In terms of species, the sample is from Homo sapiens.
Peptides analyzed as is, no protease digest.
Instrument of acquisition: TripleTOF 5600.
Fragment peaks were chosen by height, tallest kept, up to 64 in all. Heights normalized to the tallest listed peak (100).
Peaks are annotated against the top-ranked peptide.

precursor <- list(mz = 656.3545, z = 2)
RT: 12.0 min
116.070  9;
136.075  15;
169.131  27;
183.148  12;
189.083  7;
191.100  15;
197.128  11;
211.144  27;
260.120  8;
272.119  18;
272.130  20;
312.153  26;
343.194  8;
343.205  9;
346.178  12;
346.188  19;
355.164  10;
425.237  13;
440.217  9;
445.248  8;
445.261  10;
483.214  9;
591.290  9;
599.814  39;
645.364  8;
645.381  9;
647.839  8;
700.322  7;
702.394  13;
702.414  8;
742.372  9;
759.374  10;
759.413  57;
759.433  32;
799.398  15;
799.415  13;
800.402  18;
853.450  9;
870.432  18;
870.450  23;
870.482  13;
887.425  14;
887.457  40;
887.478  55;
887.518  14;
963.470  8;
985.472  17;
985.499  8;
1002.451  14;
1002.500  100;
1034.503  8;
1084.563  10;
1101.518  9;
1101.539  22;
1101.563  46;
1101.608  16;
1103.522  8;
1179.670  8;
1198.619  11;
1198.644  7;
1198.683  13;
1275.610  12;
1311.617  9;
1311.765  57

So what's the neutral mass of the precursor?
Multiplying (m/z − 1.00728) by 2 gives a neutral mass of 1310.694 Da.

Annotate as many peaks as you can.
346.188	y3
445.248	y4
645.364	y6
702.394	y7
759.413	y8
887.478	y9
1002.500	y10
1101.563	y11
1198.619	y12
599.814	y12 2+
211.144	b2
425.237	b4
1179.670	b12
272.130	y2-NH3
742.372	y8-NH3
870.450	y9-NH3
985.472	y10-NH3
591.290	y12-NH3 2+
183.148	a2
647.839	prec-NH3 2+
197.128	int PV
440.217	int PVDQ

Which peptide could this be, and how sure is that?
LPVDQGGSLVGRN (secure, 99%)

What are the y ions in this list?
y3, y4, y6, y7, y8, y9, y10, y11 and y12.

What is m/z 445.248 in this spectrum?
It is y4 at m/z 445.248: the last 4 residues (VGRN), charge 1+.

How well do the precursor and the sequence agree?
+0.1 ppm, based on a calculated m/z of 656.3544.

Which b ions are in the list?
b2, b4 and b12.